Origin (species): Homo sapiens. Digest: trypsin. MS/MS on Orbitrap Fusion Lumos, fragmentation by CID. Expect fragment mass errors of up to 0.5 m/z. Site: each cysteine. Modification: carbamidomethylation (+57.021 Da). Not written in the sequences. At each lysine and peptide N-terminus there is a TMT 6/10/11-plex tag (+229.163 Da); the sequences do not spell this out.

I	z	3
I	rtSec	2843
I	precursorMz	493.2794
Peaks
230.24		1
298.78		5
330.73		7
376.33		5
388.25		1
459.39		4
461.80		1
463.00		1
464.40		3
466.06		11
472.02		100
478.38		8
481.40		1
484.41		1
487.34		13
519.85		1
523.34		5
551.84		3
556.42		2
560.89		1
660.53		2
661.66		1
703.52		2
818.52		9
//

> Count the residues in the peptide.
The peptide has 9 residues.

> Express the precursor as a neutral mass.
Evaluating 3 × (m/z − 1.00728) gives 1476.816 Da.

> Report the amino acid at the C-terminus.
Lysine, K.

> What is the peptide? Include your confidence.
VGVAFDHM[+15.9949]K - confident

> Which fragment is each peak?
y3^2+ 330.73
y1 376.33
b7^2+ 478.38
precursor-H2O^3+ 487.34
y2 523.34
b8^2+ 551.84
b4 556.42
y3 660.53
y3 isotope 661.66
b5 703.52
b6 818.52

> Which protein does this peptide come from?
Zinc phosphodiesterase ELAC protein 2 (ELAC2, Q9BQ52), residues 743 to 751.